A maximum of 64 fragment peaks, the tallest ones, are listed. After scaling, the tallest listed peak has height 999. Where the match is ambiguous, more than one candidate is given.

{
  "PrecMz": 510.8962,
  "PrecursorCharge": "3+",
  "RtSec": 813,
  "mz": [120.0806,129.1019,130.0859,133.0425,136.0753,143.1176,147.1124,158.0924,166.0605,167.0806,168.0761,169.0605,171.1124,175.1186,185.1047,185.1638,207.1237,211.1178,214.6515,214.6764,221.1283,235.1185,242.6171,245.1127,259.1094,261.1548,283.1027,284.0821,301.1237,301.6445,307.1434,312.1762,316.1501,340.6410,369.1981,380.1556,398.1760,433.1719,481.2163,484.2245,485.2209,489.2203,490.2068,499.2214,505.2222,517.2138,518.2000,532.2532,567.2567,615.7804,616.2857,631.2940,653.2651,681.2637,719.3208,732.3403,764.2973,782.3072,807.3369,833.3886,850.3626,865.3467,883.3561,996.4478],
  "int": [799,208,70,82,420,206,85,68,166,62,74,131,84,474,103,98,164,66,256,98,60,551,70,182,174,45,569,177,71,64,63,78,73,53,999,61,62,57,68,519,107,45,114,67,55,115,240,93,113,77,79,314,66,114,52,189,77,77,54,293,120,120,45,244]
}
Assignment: QGDPHYTTFDGHR
Confidence: very high
Other contenders: none in contention
Chemical formula: C66H91N21O22; Calculated mass: 1529.6648 Da; Mass error: +1.3 ppm; From protein: Mucin-2 (Fcgbpl1, E9PVG8); Location: 59-71; Protein's organism: Mus musculus
Explained peaks: 120.0806 [imm. F]; 136.0753 [imm. Y]; 158.0924 [a2]; 168.0761 [b2-H2O]; 169.0605 [b2-NH3]; 175.1186 [y1]; 185.1047 [y3++]; 207.1237 [internal-PH-CO]; 235.1185 [internal-PH]; 242.6171 [y4++]; 259.1094 [b5-H2O++]; 283.1027 [b3-H2O]; 307.1434 [y5-H2O++]; 312.1762 [y2]; 316.1501 [y5++]; 340.6410 [b6-H2O++]; 369.1981 [y3]; 380.1556 [b4-H2O]; 484.2245 [y4]; 505.2222 [parent-NH3+++]; 517.2138 [b5-H2O]; 518.2000 [b5-NH3]; 567.2567 [y9++]; 615.7804 [y10++]; 616.2857 [y10++ isotope]; 631.2940 [y5]; 681.2637 [b6-NH3]; 732.3403 [y6]; 782.3072 [b7-NH3]; 833.3886 [y7]; 883.3561 [b8-NH3]; 996.4478 [y8]

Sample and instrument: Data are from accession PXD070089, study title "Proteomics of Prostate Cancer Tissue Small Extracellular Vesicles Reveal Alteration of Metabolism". The sample was sourced from Mus musculus. Experimental condition: material: prostate tissue small extracellular vesicles; extract: ultracentrifugation with iodixanol density cushion. Protease for the digest: trypsin. The instrument in this experiment was Q Exactive HF; ions were fragmented by HCD.